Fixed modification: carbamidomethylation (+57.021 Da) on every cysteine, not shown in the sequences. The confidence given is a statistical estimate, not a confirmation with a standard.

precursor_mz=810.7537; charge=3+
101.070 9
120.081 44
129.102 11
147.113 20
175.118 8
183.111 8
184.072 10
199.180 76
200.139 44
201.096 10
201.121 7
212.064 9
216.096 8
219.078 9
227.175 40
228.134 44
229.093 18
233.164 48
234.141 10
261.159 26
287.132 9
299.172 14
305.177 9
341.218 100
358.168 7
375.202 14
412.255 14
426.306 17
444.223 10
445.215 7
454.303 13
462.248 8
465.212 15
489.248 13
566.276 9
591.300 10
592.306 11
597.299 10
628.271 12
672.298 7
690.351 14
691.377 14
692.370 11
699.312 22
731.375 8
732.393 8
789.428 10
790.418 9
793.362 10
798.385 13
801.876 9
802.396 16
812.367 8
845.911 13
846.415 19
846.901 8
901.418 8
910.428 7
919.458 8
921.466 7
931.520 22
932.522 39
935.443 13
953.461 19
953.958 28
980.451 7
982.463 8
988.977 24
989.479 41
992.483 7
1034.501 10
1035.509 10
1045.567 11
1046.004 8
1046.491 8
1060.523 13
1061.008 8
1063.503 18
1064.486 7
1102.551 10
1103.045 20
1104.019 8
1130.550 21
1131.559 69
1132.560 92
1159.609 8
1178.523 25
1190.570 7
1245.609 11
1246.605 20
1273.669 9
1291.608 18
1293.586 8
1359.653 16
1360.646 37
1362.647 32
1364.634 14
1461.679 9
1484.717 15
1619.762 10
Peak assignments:
147.113,y1
234.141,y2
305.177,y3
465.212,y4
628.271,y5
699.312,y6
798.385,y7
935.443,y8
1063.503,y9
1178.523,y10
1291.608,y11
1362.647,y12
1619.762,y15
845.911,y16^2
953.461,y18^2
988.977,y19^2
1102.551,y21^2
227.175,b2
341.218,b3
454.303,b4
129.102,y1-H2O
801.876,y15-NH3^2
901.418,y17-NH3^2
980.451,y19-NH3^2
199.180,a2
426.306,a4
299.172,NIA internal
412.255,INIA internal
101.070,imm. Q
846.415,y16^2 M+1
953.958,y18^2 M+1
989.479,y19^2 M+1
1103.045,y21^2 M+1
Proposed peptide: IINIASQAGTVAIDQHVAYCASK
ID confidence: near certain
Could also be: none found
PTMs: only the fixed ones; Elemental formula: C105H172N30O34S; Matched intensity: 41%; Order taken from the database: S6-Q7, G9-V11
Likely interfering peptide: FINNPDEVVEDTVK/2 at m/z 809.90, with b2 261.159, b3 375.202, b4 489.248, y5 591.300, y10 1130.550

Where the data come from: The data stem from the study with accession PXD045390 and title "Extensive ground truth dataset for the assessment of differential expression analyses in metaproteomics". enzyme=trypsin. The mass spectrometer used was Orbitrap Exploris 480, with HCD as the fragmentation method.